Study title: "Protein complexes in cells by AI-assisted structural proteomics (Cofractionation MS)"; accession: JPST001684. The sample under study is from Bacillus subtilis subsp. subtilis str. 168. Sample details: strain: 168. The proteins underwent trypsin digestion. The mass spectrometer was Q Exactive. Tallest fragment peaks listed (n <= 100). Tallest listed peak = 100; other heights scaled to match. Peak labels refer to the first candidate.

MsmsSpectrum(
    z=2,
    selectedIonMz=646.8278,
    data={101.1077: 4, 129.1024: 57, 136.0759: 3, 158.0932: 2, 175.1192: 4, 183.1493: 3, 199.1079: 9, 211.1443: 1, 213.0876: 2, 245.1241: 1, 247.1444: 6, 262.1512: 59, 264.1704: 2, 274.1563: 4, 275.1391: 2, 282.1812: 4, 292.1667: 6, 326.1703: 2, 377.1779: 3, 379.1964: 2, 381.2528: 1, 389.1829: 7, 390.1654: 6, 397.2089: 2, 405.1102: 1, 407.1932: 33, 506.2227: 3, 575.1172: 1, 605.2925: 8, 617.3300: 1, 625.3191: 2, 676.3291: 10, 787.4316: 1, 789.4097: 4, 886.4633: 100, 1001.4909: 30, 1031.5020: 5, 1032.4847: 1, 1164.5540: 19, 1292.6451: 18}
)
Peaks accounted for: {"y1 +R": 175.1192, "y2 +S": 262.1512, "y3 +D": 377.1779, "y4 +E": 506.2227, "y5 +V": 605.2925, "y6 +A": 676.3291, "y7 +L": 789.4097, "y8 +P": 886.4633, "y9 +D": 1001.4909, "y10 +Y": 1164.5540, "b2 +KY": 292.1667, "b3 +D": 407.1932, "b5 +PL": 617.3300, "b7 +AV": 787.4316, "b9 +ED": 1031.5020, "y1-NH3": 158.0932, "y2-NH3": 245.1241, "b2-H2O": 274.1563, "b2-NH3": 275.1391, "b3-H2O": 389.1829, "b3-NH3": 390.1654, "a1": 101.1077, "a2": 264.1704, "a3": 379.1964, "parent": 1292.6451, "int PL-CO": 183.1493, "int PL": 211.1443, "int DP": 213.0876, "int PLA": 282.1812, "int DPL": 326.1703, "int PLAV": 381.2528, "int DPLA": 397.2089, "int PLAVED": 625.3191, "Imm-Y": 136.0759}
Interpretation: KYDPLAVEDSR (firm)
Modified residues: none | Formula: C56H89N15O20 | Backbone bonds with an ion: 10 of 10 | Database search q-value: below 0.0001 | Measured neutral mass: 1291.641 Da | Order not shown by the fragments: none